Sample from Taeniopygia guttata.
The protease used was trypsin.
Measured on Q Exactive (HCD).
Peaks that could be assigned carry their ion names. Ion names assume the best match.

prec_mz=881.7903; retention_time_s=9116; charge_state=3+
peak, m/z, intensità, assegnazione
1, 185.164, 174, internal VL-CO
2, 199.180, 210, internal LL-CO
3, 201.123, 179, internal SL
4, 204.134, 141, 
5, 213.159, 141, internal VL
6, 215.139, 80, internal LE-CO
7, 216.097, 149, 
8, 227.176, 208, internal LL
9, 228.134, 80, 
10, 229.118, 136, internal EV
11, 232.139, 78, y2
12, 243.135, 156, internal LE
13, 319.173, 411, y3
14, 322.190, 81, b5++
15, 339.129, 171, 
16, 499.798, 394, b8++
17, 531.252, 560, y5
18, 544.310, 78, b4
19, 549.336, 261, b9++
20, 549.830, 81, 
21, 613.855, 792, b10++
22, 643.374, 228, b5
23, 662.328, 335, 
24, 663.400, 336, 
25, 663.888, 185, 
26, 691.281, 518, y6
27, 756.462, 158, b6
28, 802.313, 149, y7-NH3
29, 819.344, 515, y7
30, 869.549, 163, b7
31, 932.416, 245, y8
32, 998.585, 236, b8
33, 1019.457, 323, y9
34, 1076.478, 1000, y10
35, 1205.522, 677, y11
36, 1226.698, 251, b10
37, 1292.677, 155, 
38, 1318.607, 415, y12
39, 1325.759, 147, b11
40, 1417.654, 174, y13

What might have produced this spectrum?
* RLHHVLLEVEVLEGSLQC[Carbamidomethyl]PDSGR [near certain]

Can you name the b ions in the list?
b4, b5, b6, b7, b8, b9, b10 and b11.

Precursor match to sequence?
The expected m/z is 881.7939, making the error -4.1 ppm.

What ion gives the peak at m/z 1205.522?
The ion y11 accounts for m/z 1205.522: the last 11 residues (EGSLQCPDSGR), charge 1+.